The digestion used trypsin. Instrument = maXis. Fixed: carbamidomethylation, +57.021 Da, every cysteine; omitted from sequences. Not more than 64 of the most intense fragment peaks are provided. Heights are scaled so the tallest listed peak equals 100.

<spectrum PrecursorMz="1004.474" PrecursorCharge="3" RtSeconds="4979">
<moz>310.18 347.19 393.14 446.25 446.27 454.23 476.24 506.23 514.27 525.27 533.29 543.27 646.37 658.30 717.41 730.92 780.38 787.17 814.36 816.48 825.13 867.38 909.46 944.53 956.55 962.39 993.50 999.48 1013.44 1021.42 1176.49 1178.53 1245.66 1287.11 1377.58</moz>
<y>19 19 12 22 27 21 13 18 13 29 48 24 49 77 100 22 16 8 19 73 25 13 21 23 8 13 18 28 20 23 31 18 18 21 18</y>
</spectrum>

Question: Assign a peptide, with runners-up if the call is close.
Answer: AAESLADPEEYSNLFEDWQVALSVEAK (confidence 99%)

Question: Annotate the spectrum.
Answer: y(3)+ at 347.19, y(4)+ at 446.27, b(5)-H2O+ at 454.23, b(6)-H2O+ at 525.27, y(5)+ at 533.29, b(6)+ at 543.27, y(6)+ at 646.37, b(7)+ at 658.30, y(7)+ at 717.41, y(8)+ at 816.48, y(16)-H2O++ at 909.46, y(9)+ at 944.53, b(10)+ at 1013.44, b(11)+ at 1176.49, y(11)+ at 1245.66, b(13)+ at 1377.58

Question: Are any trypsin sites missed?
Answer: Count: 0.

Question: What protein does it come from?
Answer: Coatomer subunit beta'-2 (At1g52360, Q9C827), residues 785 to 811 (shared; other genes: 3).

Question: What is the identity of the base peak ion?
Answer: The peak at m/z 717.41 comes from y(7)+, that is, the last 7 residues (ALSVEAK), charge 1+.